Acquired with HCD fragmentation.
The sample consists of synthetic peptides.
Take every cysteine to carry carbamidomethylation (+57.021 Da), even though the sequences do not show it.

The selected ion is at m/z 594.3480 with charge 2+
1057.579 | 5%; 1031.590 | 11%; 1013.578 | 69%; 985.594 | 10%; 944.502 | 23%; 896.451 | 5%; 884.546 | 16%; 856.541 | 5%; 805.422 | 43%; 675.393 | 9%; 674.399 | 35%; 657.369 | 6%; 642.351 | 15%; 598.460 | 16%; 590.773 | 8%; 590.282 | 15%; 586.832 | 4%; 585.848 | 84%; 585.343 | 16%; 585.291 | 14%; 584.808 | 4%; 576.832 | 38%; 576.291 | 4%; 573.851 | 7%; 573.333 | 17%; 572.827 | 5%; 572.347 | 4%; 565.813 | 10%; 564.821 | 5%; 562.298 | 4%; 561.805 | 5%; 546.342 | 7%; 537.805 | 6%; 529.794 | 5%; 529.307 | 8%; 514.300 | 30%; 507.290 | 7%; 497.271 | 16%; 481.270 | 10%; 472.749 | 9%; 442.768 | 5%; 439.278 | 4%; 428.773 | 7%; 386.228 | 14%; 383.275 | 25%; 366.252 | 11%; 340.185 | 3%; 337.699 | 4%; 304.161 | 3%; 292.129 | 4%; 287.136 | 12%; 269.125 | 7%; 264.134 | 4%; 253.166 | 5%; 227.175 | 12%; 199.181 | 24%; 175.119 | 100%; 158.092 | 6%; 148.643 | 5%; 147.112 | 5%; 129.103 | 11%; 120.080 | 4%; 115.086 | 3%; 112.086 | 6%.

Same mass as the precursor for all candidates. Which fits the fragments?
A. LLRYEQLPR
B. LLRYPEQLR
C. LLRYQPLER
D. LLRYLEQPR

C, which is LLRYQPLER. The b and y ions that match come to 11 for A, 10 for B, 17 for C and 10 for D.

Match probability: 0.99
Explained peaks: 112.086 -> imm(R-NH3) | 158.092 -> y1-NH3 | 175.119 -> y1 | 199.181 -> a2 | 227.175 -> b2 | 264.134 -> int YQ-CO | 287.136 -> y2-NH3 | 292.129 -> int YQ | 304.161 -> y2 | 337.699 -> b5^2 | 340.185 -> int PLE | 366.252 -> b3-NH3 | 383.275 -> b3 | 386.228 -> b6^2 | 442.768 -> b7^2 | 472.749 -> y7-NH3^2 | 481.270 -> y7^2 | 497.271 -> y4-NH3 | 507.290 -> b8^2 | 514.300 -> y4 | 529.307 -> b4-NH3 | 537.805 -> y8^2 | 546.342 -> b4 | 585.343 -> precursor-H2O^2 | 642.351 -> y5 | 657.369 -> b5-NH3 | 674.399 -> b5 | 805.422 -> y6 | 856.541 -> a7 | 884.546 -> b7 | 944.502 -> y7-NH3 | 1013.578 -> b8 | 1057.579 -> y8-NH3